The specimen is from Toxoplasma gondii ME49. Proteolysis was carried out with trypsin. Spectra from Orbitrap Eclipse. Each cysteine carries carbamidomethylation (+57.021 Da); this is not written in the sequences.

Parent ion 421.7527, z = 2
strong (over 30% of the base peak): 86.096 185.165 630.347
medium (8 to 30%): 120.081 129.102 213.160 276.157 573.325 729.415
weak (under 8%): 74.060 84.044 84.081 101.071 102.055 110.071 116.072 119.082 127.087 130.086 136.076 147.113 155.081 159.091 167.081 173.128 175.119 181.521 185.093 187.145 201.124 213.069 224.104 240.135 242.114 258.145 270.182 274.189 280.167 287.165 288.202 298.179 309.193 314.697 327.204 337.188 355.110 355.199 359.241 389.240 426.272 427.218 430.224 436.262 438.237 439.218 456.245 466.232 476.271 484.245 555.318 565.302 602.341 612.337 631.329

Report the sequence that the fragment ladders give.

The neutral mass calculated from the precursor m/z 421.7527 and charge 2+ is 841.491 Da.

y series from the C-terminal end, starting value H2O + H+ (19.018):
y1 147.113: +128.095 = K
y2 276.157: +129.044 = E
y3 389.240: +113.083 = L/I
y4 476.271: +87.031 = S
y5 573.325: +97.054 = P
y6 630.347: +57.022 = G
y7 729.415: +99.068 = V
Whole peptide (MH+) minus the last y ion: 113.08 = L/I

Reading from the N-terminal end, the b series starts at a proton (1.007):
b2 213.160: +212.153 = a gap that may be L/I + V (this step gives no order)
b3 270.182: +57.022 = G

The matching peptide is IVGPSLEK; 841.491 Da is its calculated mass. These steps cannot tell L from I.

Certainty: near certain
Fragment annotation: y1 147.113, y2 276.157, y3 389.240, y4 476.271, y5 573.325, y5(2+) 287.165, y6 630.347, y7 729.415, b2 213.160, b3 270.182, y1-18 129.102, y1-17 130.086, y2-18 258.145, y5-18 555.318, y6-18 612.337, a2 185.165, internal GP-28 127.087, internal GP 155.081, internal PS-18 167.081, internal SL-28 173.128, internal PS 185.093, internal SL 201.124, internal GPS-18 224.104, internal GPS 242.114, internal PSL-18 280.167, internal PSL 298.179, internal GPSL 355.199, internal PSLE 427.218, immonium E-18 84.044, immonium K-17 84.081, immonium L/I 86.096, immonium E 102.055